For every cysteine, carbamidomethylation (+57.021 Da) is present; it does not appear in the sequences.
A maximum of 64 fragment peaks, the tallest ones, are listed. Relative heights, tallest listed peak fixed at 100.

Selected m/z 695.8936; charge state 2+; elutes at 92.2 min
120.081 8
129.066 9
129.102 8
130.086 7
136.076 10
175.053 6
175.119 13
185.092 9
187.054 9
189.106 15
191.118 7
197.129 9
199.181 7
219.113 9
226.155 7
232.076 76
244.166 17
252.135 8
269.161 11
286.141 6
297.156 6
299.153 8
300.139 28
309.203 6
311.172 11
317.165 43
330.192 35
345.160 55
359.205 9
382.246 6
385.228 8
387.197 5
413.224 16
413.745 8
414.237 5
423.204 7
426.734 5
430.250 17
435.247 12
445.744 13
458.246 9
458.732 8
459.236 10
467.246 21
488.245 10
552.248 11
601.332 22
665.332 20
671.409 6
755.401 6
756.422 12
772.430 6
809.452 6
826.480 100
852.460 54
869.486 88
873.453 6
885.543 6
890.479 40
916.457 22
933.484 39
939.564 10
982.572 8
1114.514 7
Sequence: TTTTTTISGGILPK
Certainty: 0.60
Marked peaks: y1-H2O (129.10), y1-NH3 (130.09), b2-H2O (185.09), y2-H2O (226.16), y2 (244.17), b3-H2O (286.14), y7 (671.41), y9 (885.54)

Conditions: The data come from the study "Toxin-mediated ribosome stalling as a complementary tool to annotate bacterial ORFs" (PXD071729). The biological source of the sample is Mycobacterium tuberculosis H37Rv. The protein sample was treated with trypsin for digestion. MS used: Orbitrap Eclipse.